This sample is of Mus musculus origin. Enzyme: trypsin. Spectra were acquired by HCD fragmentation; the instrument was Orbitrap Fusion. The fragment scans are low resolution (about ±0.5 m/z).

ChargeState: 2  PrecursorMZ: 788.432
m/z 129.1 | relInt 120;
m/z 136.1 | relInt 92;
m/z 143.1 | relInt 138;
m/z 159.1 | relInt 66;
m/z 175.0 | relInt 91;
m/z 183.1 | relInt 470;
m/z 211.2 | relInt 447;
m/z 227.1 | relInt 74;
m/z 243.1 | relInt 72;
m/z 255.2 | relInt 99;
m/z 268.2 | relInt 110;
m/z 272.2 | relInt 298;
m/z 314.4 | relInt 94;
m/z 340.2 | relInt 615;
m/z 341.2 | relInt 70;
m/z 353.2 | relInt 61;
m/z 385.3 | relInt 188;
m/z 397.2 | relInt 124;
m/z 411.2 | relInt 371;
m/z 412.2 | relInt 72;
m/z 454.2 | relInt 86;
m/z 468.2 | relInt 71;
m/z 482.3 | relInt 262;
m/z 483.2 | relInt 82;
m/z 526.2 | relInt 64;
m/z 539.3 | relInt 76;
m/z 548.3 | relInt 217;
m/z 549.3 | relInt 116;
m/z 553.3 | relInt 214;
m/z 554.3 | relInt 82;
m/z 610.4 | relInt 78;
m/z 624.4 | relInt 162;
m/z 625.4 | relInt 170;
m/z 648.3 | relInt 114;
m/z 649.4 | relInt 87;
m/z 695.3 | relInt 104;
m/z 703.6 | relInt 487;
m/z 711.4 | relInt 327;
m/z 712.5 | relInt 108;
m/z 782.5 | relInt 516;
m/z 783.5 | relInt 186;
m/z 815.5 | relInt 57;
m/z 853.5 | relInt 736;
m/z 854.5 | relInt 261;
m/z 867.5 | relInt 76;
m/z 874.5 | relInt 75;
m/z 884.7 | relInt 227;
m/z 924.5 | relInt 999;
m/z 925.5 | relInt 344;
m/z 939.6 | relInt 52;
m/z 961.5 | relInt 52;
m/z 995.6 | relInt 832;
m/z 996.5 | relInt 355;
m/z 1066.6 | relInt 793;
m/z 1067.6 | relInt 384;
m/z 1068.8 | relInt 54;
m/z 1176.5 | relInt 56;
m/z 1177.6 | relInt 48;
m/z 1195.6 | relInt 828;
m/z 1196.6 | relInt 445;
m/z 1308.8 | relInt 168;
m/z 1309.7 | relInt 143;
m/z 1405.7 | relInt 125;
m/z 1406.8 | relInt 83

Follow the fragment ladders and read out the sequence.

For the precursor at m/z 788.432 in charge state 2+, the neutral mass is 1574.849 Da.

y series from the C-terminal end, starting value H2O + H+ (19.018):
y1 175.0: +156.0 = R
y2 272.2: +97.2 = P
y3 385.3: +113.1 = L/I
y4 548.3: +163.0 = Y
y5 711.4: +163.1 = Y
y6 782.5: +71.1 = A
y7 853.5: +71.0 = A
y8 924.5: +71.0 = A
y9 995.6: +71.1 = A
y10 1066.6: +71.0 = A
y11 1195.6: +129.0 = E
y12 1308.8: +113.2 = L/I
y13 1405.7: +96.9 = P
Final y -> MH+: 170.2 = a gap (could be A + V, or G + L/I, in either order)

Together the steps give [170.2]PLEAAAAAYYLPR, with each open stretch written as its mass. Mass does not tell L from I, so L stands for either.

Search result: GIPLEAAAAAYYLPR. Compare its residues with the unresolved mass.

Gap 170.2 -> GI (170.106)
Its calculated mass is 1574.846 Da, and the precursor gives 1574.849.

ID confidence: high
Ion assignments: 136.1: imm. Y, 143.1: a2, 175.0: y1, 255.2: y2-NH3, 268.2: b3, 272.2: y2, 353.2: a4, 385.3: y3, 482.3: a5, 548.3: y4, 553.3: a6, 624.4: a7, 703.6: y13^2, 711.4: y5, 712.5: y5 M+1, 782.5: y6, 783.5: y6 M+1, 853.5: y7, 854.5: y7 M+1, 924.5: y8, 925.5: y8 M+1, 995.6: y9, 996.5: y9 M+1, 1066.6: y10, 1067.6: y10 M+1, 1195.6: y11, 1196.6: y11 M+1, 1308.8: y12, 1309.7: y12 M+1, 1405.7: y13, 1406.8: y13 M+1